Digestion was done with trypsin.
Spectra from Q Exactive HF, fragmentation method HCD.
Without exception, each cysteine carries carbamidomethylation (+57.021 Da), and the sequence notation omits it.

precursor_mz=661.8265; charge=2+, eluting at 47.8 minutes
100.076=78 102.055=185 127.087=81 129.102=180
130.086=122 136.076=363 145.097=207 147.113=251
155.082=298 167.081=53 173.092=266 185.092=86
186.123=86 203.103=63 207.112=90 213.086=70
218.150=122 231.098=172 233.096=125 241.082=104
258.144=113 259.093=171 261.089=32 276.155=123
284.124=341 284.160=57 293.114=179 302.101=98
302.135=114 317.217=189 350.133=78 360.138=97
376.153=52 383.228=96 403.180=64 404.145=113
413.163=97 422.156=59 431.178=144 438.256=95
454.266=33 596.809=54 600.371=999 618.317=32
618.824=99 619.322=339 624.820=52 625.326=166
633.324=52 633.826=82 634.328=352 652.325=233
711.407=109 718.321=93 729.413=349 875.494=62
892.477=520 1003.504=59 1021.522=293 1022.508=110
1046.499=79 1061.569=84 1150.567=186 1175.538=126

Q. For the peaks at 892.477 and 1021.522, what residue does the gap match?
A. The gap equals 129.045 and corresponds to glutamate (E), which has a residue mass of 129.043.

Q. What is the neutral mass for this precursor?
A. The m/z less the proton mass (1.00728), all multiplied by 2, is 1321.638 Da.

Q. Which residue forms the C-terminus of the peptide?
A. The residue is lysine (K).

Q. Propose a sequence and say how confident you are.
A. ATEEYEPSVVAK
Certainty: 0.99

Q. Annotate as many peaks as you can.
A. 147.113: y(1)+ | 218.150: y(2)+ | 317.217: y(3)+ | 600.371: y(6)+ | 729.413: y(7)+ | 892.477: y(8)+ | 1021.522: y(9)+ | 1150.567: y(10)+ | 173.092: b(2)+ | 302.135: b(3)+ | 431.178: b(4)+ | 129.102: y(1)-H2O+ | 130.086: y(1)-NH3+ | 711.407: y(7)-H2O+ | 1003.504: y(9)-H2O+ | 155.082: b(2)-H2O+ | 284.124: b(3)-H2O+ | 413.163: b(4)-H2O+ | 145.097: a(2)+ | 403.180: a(4)+ | 167.081: int PS-H2O | 185.092: int PS | 203.103: int TE-CO | 213.086: int TE-H2O | 231.098: int TE | 241.082: int EE-H2O | 259.093: int EE | 284.160: int PSV | 293.114: int EY | 360.138: int TEE | 383.228: int PSVV | 404.145: int EEY-H2O | 422.156: int EEY | 454.266: int PSVVA | 102.055: imm(E) | 136.076: imm(Y)

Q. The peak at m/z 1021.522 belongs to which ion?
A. Ion: y(9)+. m/z: 1021.522. Corresponds to the last 9 residues (EYEPSVVAK), charge 1+.